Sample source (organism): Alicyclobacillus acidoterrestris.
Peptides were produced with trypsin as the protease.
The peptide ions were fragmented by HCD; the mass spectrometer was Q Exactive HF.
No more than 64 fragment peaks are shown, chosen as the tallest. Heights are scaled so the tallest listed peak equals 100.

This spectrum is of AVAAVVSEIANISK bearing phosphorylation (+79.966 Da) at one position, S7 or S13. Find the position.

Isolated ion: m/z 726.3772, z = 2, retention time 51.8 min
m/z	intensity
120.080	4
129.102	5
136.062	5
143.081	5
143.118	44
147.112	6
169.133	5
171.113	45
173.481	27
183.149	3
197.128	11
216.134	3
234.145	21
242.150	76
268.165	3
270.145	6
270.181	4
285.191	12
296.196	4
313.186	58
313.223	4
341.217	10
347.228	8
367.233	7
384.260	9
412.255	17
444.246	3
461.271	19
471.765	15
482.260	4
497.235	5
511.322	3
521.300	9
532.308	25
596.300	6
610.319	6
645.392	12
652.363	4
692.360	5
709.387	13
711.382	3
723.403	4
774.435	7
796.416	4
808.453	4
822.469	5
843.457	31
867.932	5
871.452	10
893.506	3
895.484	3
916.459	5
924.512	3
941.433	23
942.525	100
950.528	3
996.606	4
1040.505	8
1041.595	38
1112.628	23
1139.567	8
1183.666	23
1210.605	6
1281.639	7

The site that agrees with y2 at 234.145, y4 at 461.271 and y5 at 532.308 is S7 and not S13. With the modification at S7, the peptide reads AVAAVVS[Phospho]EIANISK.

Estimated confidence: 99%
Annotation: 942.525: y9-H3PO4, 242.150: b3, 313.186: b4, 171.113: b2, 143.118: a2, 1041.595: y10-H3PO4, 843.457: y8-H3PO4, 532.308: y5, 1183.666: y12-H3PO4, 1112.628: y11-H3PO4, 941.433: y8, 234.145: y2, 461.271: y4, 412.255: b5, 471.765: y9-H3PO4^2+, 709.387: b8-H3PO4, 285.191: a4, 645.392: y6, 341.217: internal VAAV, 384.260: a5, 521.300: y10-H3PO4^2+, 1139.567: y10, 347.228: y3, 1040.505: y9, 774.435: y7, 1281.639: y12, 1210.605: y11, 147.112: y1, 822.469: b9-H3PO4, 143.081: internal AA, 129.102: y1-H2O, 270.181: internal AVV, 444.246: y4-NH3, 893.506: b10-H3PO4, 216.134: y2-H2O, 511.322: b6